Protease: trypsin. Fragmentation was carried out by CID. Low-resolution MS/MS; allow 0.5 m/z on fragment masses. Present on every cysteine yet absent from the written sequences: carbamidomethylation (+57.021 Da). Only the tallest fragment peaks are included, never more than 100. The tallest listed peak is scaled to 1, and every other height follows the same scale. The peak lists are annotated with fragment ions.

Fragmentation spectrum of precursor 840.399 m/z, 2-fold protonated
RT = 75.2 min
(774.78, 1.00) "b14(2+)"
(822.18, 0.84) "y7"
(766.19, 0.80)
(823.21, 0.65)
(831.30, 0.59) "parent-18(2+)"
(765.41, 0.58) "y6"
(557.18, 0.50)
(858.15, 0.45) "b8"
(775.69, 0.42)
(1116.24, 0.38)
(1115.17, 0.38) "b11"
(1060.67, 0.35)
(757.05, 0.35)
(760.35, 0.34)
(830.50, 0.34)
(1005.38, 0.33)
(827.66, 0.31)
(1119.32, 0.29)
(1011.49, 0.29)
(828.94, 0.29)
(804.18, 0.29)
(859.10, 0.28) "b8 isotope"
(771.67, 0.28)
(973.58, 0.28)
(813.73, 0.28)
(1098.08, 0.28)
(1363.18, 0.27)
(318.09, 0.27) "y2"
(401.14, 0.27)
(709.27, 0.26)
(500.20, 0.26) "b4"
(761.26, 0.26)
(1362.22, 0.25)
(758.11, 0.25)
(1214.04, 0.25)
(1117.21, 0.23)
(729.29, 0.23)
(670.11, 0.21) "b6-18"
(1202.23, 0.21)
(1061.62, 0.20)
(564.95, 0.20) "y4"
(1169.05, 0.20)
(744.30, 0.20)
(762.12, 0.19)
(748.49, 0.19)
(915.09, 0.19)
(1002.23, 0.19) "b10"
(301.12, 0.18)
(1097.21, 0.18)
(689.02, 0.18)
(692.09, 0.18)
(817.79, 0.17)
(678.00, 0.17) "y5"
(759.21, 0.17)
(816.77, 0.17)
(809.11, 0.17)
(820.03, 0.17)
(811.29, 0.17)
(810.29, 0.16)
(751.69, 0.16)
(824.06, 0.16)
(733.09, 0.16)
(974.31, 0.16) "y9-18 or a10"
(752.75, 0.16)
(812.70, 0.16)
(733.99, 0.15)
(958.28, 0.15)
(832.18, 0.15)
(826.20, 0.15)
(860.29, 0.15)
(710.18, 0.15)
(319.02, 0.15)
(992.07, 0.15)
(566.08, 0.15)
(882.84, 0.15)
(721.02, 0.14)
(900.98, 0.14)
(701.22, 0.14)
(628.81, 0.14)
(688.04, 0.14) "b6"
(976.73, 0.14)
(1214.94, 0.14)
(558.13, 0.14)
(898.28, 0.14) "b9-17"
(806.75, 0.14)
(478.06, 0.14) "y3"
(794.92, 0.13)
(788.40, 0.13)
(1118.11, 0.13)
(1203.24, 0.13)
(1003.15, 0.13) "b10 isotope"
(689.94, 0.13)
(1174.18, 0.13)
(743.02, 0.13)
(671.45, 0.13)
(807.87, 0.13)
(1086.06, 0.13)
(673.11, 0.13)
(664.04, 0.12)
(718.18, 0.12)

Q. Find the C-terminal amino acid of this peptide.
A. Leucine or isoleucine (L/I)

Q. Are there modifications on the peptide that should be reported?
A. No, none.

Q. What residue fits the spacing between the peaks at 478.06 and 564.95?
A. The difference is 86.89, which corresponds to serine (S), residue mass 87.03.

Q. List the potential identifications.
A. SQFHTSGLGSLSCWL - firm